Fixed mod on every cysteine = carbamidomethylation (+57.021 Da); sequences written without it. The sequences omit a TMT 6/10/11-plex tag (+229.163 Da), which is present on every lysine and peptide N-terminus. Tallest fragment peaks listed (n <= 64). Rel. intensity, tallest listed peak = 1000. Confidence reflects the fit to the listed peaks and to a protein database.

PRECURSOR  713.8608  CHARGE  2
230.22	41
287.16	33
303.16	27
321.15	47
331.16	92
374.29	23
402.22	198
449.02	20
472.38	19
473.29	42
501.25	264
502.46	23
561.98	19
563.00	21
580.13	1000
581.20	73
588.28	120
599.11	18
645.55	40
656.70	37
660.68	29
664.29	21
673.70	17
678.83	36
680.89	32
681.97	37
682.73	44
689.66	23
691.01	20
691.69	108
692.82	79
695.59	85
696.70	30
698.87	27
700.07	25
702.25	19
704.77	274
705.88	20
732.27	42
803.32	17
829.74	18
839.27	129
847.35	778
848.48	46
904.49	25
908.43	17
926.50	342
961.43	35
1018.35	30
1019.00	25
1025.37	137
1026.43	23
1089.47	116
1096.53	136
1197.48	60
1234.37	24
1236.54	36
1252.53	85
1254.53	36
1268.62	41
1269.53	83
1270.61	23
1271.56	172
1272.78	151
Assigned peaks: 580.13 -> y6 | 839.27 -> y9 | 926.50 -> y10 | 1025.37 -> y11 | 1096.53 -> y12 | 331.16 -> b1 | 402.22 -> b2 | 501.25 -> b3 | 588.28 -> b4 | 732.27 -> b6 | 847.35 -> b7 | 904.49 -> b8 | 961.43 -> b9 | 1018.35 -> b10 | 1089.47 -> b11 | 1252.53 -> b12 | 321.15 -> y2-17 | 303.16 -> a1 | 374.29 -> a2 | 473.29 -> a3 | 704.77 -> p-18^2 | 581.20 -> y6 M+1 | 848.48 -> b7 M+1 | 1026.43 -> y11 M+1
Likeliest peptide: TAVSGSN(deam)GGGAYR - confident
Elemental formula: C56[13C]4H96N17[15N]O22
Mass error: +1.4 ppm
Share of listed intensity explained: 72%
Backbone bonds with an ion: 11 of 12
Protein match: DNA-directed RNA polymerase subunit (PAPYR_4329, A0ABQ8UK52)
Position in protein: 1386-1398
Neutral mass: 1425.707 Da
Order not fixed by the main ion series: G5-S6

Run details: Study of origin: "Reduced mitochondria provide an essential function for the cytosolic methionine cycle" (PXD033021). The sample originates from Paratrimastix pyriformis. Sample details: material: cells; tmt channels: differential centrifugation subcellular fractions (LOPIT). Enzyme used for proteolysis: trypsin. Spectra were recorded on Orbitrap Fusion using CID fragmentation. Fragment tolerance: 0.5 m/z.